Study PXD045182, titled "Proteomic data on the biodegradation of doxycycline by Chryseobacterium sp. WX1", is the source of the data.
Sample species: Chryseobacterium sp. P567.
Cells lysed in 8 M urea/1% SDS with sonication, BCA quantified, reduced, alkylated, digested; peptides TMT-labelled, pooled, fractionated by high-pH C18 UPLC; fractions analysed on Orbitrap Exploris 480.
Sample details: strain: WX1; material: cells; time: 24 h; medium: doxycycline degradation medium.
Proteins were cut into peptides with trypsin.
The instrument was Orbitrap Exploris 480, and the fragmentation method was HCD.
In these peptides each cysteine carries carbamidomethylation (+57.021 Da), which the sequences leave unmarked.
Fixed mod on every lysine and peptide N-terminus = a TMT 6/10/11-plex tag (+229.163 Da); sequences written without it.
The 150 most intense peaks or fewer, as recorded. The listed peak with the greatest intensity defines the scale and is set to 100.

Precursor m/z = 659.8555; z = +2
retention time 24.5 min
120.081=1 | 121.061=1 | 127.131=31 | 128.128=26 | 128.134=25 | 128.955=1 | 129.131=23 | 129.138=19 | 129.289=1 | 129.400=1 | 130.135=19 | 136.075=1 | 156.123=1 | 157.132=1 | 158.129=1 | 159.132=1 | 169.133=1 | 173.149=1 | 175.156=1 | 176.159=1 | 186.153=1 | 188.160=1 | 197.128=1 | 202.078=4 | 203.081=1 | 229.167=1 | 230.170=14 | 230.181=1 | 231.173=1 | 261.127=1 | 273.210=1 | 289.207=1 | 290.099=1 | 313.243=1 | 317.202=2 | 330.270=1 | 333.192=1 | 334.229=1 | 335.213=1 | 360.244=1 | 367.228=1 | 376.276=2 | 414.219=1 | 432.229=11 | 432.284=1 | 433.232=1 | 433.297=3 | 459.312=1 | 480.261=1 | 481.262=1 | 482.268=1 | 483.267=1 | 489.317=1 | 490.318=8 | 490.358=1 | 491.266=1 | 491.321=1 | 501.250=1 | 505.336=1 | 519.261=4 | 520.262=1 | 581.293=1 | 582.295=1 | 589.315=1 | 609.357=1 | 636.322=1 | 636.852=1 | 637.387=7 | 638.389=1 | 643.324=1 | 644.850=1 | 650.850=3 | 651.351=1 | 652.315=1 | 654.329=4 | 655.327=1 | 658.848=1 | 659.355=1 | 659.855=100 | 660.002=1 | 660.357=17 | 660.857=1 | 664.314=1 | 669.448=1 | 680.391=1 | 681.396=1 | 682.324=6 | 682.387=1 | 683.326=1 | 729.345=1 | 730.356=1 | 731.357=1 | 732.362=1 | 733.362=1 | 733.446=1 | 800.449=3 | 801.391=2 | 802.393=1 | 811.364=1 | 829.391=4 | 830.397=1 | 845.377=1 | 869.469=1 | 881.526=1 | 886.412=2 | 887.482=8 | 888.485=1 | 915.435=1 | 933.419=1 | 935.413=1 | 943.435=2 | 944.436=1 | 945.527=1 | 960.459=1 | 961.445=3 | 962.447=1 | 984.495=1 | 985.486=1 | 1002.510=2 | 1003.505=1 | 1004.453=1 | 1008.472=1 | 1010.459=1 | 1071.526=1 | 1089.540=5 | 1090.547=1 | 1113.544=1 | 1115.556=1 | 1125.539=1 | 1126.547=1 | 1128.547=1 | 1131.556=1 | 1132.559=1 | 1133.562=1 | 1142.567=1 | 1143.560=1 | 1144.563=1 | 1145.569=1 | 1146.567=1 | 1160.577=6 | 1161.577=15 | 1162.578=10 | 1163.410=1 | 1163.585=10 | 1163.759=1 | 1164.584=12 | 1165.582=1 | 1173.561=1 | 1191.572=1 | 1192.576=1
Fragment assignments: imm. F = 120.081 | reporter = 127.131 | reporter = 128.128 | reporter = 128.134 | reporter = 129.131 | reporter = 129.138 | reporter = 130.135 | imm. Y = 136.075 | intact tag = 230.170 | intact tag isotope = 231.173 | a1 = 289.207 | b1 = 317.202 | y1 = 376.276 | b2-H2O = 414.219 | b2 = 432.229 | b2 isotope = 433.232 | y2 = 433.297 | y3 = 490.318 | a3 = 491.266 | y3 isotope = 491.321 | b3-H2O = 501.250 | b3 = 519.261 | b3 isotope = 520.262 | y4 = 637.387 | y4 isotope = 638.389 | parent-H2O++ = 650.850 | parent-H2O++ isotope = 651.351 | a4 = 654.329 | a4 isotope = 655.327 | parent++ = 659.855 | parent++ isotope = 660.357 | parent++ 2nd isotope = 660.857 | b4-H2O = 664.314 | b4 = 682.324 | b4 isotope = 683.326 | y5 = 800.449 | b5 = 829.391 | b5 isotope = 830.397 | y6-H2O = 869.469 | b6 = 886.412 | y6 = 887.482 | y6 isotope = 888.485 | a7 = 915.435 | b7 = 943.435 | b7 isotope = 944.436 | y7-H2O = 984.495 | y7-NH3 = 985.486 | y7 = 1002.510 | y7 isotope = 1003.505
First choice: SDSYFGGK, probability 99%
Mods: only the fixed ones | Elemental formula: C54[13C]8H93N11[15N]2O18 | Mass error: -0.5 ppm | Bond coverage: 7 of 7